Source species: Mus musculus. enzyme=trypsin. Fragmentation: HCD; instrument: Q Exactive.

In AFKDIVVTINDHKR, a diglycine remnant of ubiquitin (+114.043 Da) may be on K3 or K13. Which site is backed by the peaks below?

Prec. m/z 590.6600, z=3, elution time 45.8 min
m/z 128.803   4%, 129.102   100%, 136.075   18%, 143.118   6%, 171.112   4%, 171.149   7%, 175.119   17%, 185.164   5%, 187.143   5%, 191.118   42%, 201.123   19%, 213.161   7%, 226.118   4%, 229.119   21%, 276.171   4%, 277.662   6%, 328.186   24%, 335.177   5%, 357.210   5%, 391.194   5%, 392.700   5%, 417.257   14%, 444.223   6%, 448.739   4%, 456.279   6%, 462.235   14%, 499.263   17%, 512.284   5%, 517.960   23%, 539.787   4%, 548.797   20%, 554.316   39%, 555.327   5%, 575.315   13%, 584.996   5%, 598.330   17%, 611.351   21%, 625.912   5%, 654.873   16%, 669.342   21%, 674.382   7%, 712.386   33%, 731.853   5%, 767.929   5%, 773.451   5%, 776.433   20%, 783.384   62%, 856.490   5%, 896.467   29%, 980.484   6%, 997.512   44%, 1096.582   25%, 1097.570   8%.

Looking at y3 at 554.316, y5 at 783.384 and y7 at 997.512, the match is with K13, not with K3. The position is K13, as in AFKDIVVTINDHK[GG]R.

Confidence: 0.99
Assignments: 175.12 -> y1 | 185.16 -> int. IV-28 | 191.12 -> a2 | 201.12 -> int. VT | 213.16 -> int. IV | 229.12 -> int. DI | 276.17 -> int. FK | 277.66 -> y3(2+) | 328.19 -> int. DIV | 335.18 -> y4(2+) | 357.21 -> int. KDI | 417.26 -> y2 | 444.22 -> b4-18 | 448.74 -> y6(2+) | 456.28 -> int. KDIV | 462.24 -> b4 | 499.26 -> y7(2+) | 517.96 -> y12(3+) | 539.79 -> y8-18(2+) | 548.80 -> y8(2+) | 554.32 -> y3 | 575.32 -> b5 | 598.33 -> y9(2+) | 654.87 -> y10(2+) | 669.34 -> y4 | 674.38 -> b6 | 712.39 -> y11(2+) | 773.45 -> b7 | 776.43 -> y12(2+) | 783.38 -> y5 | 856.49 -> b8-18 | 896.47 -> y6 | 980.48 -> y7-17 | 997.51 -> y7 | 1096.58 -> y8